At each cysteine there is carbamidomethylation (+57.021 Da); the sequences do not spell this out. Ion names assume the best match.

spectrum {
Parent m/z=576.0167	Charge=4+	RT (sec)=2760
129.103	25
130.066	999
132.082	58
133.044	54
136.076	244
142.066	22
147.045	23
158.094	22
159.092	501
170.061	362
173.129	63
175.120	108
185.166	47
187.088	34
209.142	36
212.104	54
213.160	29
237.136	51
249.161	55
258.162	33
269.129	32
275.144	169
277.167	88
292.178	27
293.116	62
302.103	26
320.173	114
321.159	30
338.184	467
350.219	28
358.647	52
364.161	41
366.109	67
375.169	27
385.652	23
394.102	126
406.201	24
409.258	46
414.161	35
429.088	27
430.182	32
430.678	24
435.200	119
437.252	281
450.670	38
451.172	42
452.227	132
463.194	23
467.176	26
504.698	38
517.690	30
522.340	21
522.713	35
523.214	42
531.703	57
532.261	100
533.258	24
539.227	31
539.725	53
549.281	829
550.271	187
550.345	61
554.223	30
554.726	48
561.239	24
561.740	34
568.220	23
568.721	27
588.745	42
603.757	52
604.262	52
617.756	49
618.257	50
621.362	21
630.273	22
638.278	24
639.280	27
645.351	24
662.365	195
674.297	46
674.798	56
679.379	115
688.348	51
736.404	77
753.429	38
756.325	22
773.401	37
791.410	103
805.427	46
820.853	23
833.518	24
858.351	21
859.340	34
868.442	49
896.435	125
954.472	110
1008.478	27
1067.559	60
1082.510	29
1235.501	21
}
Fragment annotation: none made
Peptide candidates: no reliable match
Precursor neutral mass: 2300.038 Da

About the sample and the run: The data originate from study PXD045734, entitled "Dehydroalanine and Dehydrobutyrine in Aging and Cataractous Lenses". The sample derives from Homo sapiens. Protein digestion was performed with trypsin. These are HCD spectra acquired on Q Exactive.